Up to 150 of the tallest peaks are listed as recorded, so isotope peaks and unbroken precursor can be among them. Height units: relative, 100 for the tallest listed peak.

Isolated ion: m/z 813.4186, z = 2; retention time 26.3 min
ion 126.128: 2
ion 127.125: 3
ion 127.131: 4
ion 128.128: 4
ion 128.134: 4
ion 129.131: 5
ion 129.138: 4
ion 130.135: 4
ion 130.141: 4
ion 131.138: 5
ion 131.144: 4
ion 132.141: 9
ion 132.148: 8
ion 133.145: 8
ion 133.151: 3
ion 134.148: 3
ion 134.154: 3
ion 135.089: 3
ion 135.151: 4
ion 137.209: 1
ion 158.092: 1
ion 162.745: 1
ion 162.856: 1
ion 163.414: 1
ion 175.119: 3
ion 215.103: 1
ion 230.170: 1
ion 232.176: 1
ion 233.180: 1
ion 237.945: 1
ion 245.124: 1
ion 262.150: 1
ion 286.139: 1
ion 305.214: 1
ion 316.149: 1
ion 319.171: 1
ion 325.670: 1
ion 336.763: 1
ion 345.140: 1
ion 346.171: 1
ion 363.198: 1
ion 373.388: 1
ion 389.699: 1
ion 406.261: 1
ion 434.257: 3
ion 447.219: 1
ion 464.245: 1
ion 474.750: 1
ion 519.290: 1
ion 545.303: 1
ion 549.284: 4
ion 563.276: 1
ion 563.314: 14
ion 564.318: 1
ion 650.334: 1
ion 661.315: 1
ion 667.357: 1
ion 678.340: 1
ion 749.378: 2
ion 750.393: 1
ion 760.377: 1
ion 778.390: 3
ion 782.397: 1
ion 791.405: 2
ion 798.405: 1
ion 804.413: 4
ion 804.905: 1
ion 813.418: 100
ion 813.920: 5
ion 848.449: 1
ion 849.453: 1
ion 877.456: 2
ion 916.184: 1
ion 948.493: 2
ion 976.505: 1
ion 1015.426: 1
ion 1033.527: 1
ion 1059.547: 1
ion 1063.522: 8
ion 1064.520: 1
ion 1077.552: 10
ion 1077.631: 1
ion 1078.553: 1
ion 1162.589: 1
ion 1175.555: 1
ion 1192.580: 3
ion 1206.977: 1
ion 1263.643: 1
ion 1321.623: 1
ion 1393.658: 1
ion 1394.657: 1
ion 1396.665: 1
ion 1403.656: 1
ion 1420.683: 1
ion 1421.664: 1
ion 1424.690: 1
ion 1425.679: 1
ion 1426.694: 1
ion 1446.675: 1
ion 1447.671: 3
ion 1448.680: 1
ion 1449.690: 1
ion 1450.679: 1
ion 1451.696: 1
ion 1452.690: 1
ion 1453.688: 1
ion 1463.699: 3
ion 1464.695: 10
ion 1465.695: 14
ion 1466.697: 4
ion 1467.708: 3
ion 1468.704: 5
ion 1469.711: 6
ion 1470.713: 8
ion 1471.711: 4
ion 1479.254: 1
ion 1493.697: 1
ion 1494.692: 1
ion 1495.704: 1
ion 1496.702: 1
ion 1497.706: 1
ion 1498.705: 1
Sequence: (tmtpro)-EDTQVADVTTSR, probability 0.99
Elemental formula: C60[13C]7H113N17[15N]2O27 | Monoisotopic mass: 1624.8229 Da | Explained intensity: 74% | Source protein: Fatty acid synthase (Fasn, P19096) | Location: 1072-1083 | Organism: Mus musculus
Interpreted peaks:
126.128 reporter ion
127.125 reporter ion
127.131 reporter ion
128.128 reporter ion
128.134 reporter ion
129.131 reporter ion
129.138 reporter ion
130.135 reporter ion
130.141 reporter ion
131.138 reporter ion
131.144 reporter ion
132.141 reporter ion
132.148 reporter ion
133.145 reporter ion
133.151 reporter ion
134.148 reporter ion
134.154 reporter ion
135.151 reporter ion
158.092 y1-NH3
175.119 y1
215.103 internal DV
245.124 y2-NH3
262.150 y2
286.139 internal VAD
305.214 cleaved tag
316.149 internal DVT
345.140 internal DTQ
346.171 y3-NH3
363.198 y3
406.261 a1
434.257 b1
447.219 y4-NH3
464.245 y4
545.303 y5-H2O
549.284 b2
563.314 y5
564.318 y5 13C
650.334 b3
661.315 y6-NH3
678.340 y6
749.378 y7
750.393 a4
760.377 b4-H2O
778.390 b4
804.413 prec-H2O 2+
813.418 prec 2+
813.920 prec 2+ 13C
848.449 y8
849.453 y8 13C
877.456 b5
948.493 b6
976.505 y9
1059.547 y10-H2O
1063.522 b7
1064.520 b7 13C
1077.552 y10
1078.553 y10 13C
1162.589 b8
1175.555 y11-NH3
1192.580 y11
1263.643 b9

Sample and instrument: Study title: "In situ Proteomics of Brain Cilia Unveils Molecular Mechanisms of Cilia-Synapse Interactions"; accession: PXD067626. Material from Mus musculus was analysed. Enzyme: trypsin. Fragmentation: HCD.